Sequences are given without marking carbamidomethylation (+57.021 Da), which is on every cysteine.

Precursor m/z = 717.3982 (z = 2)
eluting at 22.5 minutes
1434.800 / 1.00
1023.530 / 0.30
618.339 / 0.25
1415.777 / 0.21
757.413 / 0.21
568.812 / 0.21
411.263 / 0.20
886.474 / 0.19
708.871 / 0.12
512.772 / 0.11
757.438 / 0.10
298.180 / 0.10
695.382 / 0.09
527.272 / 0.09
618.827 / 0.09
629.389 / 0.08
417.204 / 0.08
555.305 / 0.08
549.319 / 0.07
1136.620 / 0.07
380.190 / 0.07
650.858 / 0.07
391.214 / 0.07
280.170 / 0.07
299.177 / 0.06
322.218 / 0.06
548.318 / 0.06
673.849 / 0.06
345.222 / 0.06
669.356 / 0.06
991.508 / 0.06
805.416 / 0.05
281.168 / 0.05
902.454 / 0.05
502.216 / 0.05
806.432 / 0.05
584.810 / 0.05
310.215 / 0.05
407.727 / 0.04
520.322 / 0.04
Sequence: PTVIHEQNAVLGR
Estimated confidence: high, 99%
Could also be: none
Modified residues: none | Molecular formula: C62H104N20O19 | Theoretical neutral mass: 1432.7787 Da | Explained intensity: 41% | Protein's organism: Caulobacter vibrioides | Measured neutral mass: 1432.782 Da | Order not fixed by the main ion series: P1-T2, N8-V10, L11-R13
Peak labels:
| m/z | ion |
|---|---|
| 280.170 | b3-H2O |
| 298.180 | b3 |
| 345.222 | y3 |
| 380.190 | internal IHE |
| 411.263 | b4 |
| 520.322 | a5 |
| 548.318 | b5 |
| 568.812 | y10^2 |
| 618.339 | y11^2 |
| 708.871 | prec-NH3^2 |
| 757.438 | y7 |
| 805.416 | b7 |
| 886.474 | y8 |
| 902.454 | b8-NH3 |
| 1023.530 | y9 |
| 1136.620 | y10 |

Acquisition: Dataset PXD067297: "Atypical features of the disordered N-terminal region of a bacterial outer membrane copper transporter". Organism(s): Caulobacter vibrioides NA1000. Sample conditions: strain: NA1000; medium: PYE. The enzyme used for digestion was trypsin. Spectra were acquired on timsTOF Pro.